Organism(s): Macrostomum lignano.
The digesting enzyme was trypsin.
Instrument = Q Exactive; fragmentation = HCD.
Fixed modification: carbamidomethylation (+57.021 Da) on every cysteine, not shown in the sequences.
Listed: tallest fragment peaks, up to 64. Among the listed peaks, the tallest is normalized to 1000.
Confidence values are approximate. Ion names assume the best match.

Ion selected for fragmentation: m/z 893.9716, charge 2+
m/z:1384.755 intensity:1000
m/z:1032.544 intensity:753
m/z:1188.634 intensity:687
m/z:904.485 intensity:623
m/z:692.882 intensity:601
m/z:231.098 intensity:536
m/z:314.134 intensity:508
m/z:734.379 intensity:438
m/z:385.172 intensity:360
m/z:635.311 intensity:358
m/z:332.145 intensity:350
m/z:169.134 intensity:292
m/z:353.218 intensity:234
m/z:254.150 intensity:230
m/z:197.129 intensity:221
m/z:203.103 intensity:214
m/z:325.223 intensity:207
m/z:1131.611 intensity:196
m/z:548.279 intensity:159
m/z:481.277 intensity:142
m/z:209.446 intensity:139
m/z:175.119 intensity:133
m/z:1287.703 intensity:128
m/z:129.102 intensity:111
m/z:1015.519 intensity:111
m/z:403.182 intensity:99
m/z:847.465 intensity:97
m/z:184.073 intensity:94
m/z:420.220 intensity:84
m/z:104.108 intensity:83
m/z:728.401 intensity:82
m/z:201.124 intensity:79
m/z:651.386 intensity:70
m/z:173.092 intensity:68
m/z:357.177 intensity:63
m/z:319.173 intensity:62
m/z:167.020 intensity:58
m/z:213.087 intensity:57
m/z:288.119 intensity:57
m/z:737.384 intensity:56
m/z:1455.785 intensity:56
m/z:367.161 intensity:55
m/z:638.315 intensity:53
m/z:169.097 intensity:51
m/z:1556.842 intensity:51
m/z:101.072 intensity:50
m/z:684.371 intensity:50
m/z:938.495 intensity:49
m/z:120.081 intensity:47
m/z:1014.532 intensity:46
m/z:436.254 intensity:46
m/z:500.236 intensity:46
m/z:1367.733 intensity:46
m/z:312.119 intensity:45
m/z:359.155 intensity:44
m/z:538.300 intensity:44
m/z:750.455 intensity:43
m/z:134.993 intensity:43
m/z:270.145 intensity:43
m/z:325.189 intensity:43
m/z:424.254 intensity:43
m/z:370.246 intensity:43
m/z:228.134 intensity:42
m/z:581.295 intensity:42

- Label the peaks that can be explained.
  1384.755 y15; 1032.544 y11; 1188.634 y13; 904.485 y10; 692.882 y15++; 231.098 b2; 314.134 b3-H2O; 734.379 y8; 385.172 b4-H2O; 635.311 y7; 332.145 b3; 169.134 int PV-CO; 353.218 int PVGV; 254.150 int PVG; 197.129 int PV; 203.103 a2; 1131.611 y12; 548.279 y6; 481.277 int PVGVQ; 175.119 y1; 1287.703 y14; 1015.519 y11-NH3; 403.182 b4; 847.465 y9; 420.220 y4; 728.401 y16++; 173.092 int TA; 319.173 y3; 213.087 b2-H2O; 737.384 b8-H2O; 1455.785 y16; 638.315 b7-H2O; 169.097 int AP; 1556.842 y17; 101.072 Q immonium; 684.371 y15-NH3++; 1014.532 y11-H2O; 500.236 b5; 538.300 int PVGVQG; 270.145 int TAP; 325.189 int APVG; 228.134 int VQ; 581.295 b6-H2O

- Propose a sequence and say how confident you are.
  TETAPVGVQGIVSGATGSR
Match probability: 99%

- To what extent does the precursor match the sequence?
  The m/z calculates to 893.9683, so the error is +3.7 ppm.

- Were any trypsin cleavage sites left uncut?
  Zero.

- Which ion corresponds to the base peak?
  The peak at m/z 1384.755 comes from y15, that is, the last 15 residues (PVGVQGIVSGATGSR), charge 1+.